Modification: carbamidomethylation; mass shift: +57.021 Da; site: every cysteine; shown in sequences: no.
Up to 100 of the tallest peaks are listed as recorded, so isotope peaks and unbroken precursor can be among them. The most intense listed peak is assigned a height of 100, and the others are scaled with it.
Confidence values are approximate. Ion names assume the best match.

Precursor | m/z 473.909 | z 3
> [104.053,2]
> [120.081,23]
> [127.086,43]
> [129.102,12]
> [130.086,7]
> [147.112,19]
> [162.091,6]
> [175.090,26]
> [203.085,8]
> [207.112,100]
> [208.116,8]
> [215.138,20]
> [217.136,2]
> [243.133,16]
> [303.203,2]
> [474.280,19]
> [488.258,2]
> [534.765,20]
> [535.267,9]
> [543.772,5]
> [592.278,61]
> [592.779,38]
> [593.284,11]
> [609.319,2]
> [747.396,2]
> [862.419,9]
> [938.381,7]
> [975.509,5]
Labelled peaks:
  147.112 y1
  747.396 y7
  862.419 y8
  975.509 y9
  488.258 y9(2+)
  609.319 y11(2+)
  203.085 b2
  129.102 y1-H2O
  130.086 y1-NH3
  543.772 y10-H2O(2+)
  175.090 a2
  104.053 imm(M)
Best hit: AMIELDGTENKAK
Confidence in the match: 0.90
Chemical formula: C59H102N16O22S | Monoisotopic mass: 1418.7075 Da | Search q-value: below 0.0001 | Protein match: Enolase (eno, Q88MF9) | Observed mass: 1418.705 Da | Residues the ladder does not order: A1-M2, I3-E4, G7-A12

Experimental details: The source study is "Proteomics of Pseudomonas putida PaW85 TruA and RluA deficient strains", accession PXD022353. The sample derives from Pseudomonas putida KT2440. Conditions of this sample: strain: PaW85 (KT2440 isogenic); material: whole cells; genotype: wild type; medium: M9 glucose + casamino acids; time: mid-log phase. Cleavage enzyme: trypsin. Analysis was carried out on LTQ Orbitrap XL.